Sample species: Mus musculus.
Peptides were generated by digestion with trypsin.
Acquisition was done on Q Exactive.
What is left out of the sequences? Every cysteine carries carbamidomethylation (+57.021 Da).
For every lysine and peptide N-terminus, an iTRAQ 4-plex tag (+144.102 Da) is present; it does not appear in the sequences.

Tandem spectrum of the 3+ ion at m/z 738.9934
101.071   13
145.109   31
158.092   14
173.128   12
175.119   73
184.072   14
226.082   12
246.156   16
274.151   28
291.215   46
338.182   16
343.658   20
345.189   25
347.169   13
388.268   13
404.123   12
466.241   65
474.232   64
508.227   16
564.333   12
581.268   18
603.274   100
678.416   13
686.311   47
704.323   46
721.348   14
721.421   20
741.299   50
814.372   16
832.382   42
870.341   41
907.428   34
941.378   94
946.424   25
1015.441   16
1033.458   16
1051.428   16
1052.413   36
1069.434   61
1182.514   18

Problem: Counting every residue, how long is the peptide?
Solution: 17 residues.

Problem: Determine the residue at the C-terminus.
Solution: That is arginine (R).

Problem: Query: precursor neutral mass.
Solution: Mass (neutral) 2213.958 Da, computed as (m/z − 1.00728) × 3.

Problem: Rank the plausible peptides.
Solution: EAEETQNSLQAECDQYR - 99%

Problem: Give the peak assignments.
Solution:
m/z 175.12: y1
m/z 338.18: y2
m/z 466.24: y3
m/z 581.27: y4
m/z 741.30: y5
m/z 870.34: y6
m/z 941.38: y7
m/z 1069.43: y8
m/z 1182.51: y9
m/z 274.15: b1
m/z 345.19: b2
m/z 474.23: b3
m/z 603.27: b4
m/z 704.32: b5
m/z 832.38: b6
m/z 946.42: b7
m/z 1033.46: b8
m/z 158.09: y1-NH3
m/z 1051.43: y8-H2O
m/z 1052.41: y8-NH3
m/z 686.31: b5-H2O
m/z 814.37: b6-H2O
m/z 1015.44: b8-H2O
m/z 246.16: a1
m/z 404.12: int CDQ
m/z 101.07: imm Q
m/z 145.11: cleaved tag

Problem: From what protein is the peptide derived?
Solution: Ribosome-binding protein 1 (Rrbp1, Q99PL5), residues 1315 to 1331.

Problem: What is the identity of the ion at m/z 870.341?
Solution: The annotation at m/z 870.341 is y6, which stands for the last 6 residues (ECDQYR), charge 1+.